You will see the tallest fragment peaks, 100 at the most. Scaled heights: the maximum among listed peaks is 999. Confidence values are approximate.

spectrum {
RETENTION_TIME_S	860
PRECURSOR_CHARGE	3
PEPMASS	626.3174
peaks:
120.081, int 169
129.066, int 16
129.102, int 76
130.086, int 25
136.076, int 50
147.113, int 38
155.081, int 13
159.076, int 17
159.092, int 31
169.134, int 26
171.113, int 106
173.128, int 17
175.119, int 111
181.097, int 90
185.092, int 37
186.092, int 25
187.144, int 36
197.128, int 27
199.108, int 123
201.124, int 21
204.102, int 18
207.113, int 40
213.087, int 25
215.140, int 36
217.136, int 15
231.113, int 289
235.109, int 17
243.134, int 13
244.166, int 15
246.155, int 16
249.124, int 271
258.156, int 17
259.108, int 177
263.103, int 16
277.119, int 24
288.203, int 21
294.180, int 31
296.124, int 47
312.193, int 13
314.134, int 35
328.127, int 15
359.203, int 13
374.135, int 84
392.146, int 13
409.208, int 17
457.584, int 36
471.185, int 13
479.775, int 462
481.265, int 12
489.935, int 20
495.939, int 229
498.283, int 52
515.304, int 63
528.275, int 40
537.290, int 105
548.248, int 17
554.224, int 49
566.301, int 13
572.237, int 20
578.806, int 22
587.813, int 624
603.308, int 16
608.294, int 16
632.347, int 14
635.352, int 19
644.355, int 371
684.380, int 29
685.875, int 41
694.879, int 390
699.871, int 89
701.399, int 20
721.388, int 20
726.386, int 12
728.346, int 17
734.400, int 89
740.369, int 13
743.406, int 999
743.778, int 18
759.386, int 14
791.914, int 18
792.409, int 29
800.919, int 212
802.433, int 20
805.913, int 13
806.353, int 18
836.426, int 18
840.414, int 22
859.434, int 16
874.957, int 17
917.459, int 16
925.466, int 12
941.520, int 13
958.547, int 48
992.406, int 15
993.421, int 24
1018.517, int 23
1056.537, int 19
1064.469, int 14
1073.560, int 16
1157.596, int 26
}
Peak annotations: Imm-F (120.081) | internal VP-CO (169.134) | internal PT-CO (171.113) | internal SL-CO (173.128) | y1 (175.119) | internal PT-H2O (181.097) | internal PS (185.092) | internal TI-CO (187.144) | internal VP (197.128) | internal PT (199.108) | internal SL (201.124) | internal DP (213.087) | internal TI (215.140) | internal FD-CO (235.109) | a2 (249.124) | y4(2+) (258.156) | b2-H2O (259.108) | internal FD (263.103) | b2 (277.119) | internal PTI-H2O (294.180) | internal DPT-H2O (296.124) | internal PTI (312.193) | internal DPT (314.134) | b3-H2O (374.135) | b3 (392.146) | b4-H2O (471.185) | y9(2+) (479.775) | y14(3+) (495.939) | y4-NH3 (498.283) | y4 (515.304) | y10(2+) (537.290) | b5-H2O (572.237) | y11-H2O(2+) (578.806) | y11(2+) (587.813) | y12-H2O(2+) (635.352) | y12(2+) (644.355) | y6-NH3 (684.380) | y13-H2O(2+) (685.875) | y13(2+) (694.879) | y6 (701.399) | y14-H2O(2+) (734.400) | y14(2+) (743.406) | y15-H2O(2+) (791.914) | y15-NH3(2+) (792.409) | y15(2+) (800.919) | y9-NH3 (941.520) | y9 (958.547) | y10-NH3 (1056.537) | y11-NH3 (1157.596)
Shortlist:
1. EFDPTITDGSLSVPSRR (0.99)
PTMs: none
Elemental formula: C80H129N23O29
Calculated monoisotopic mass: 1875.9327 Da
Bonds covered: 10 of 16
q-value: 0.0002
Neutral mass: 1875.930 Da
Residues whose order the peaks leave open: E1-F2, G9-L11, S12-V13, P14-R16

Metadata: The sample: strain: H9c2. The enzyme used for digestion was trypsin. Fragmentation = HCD.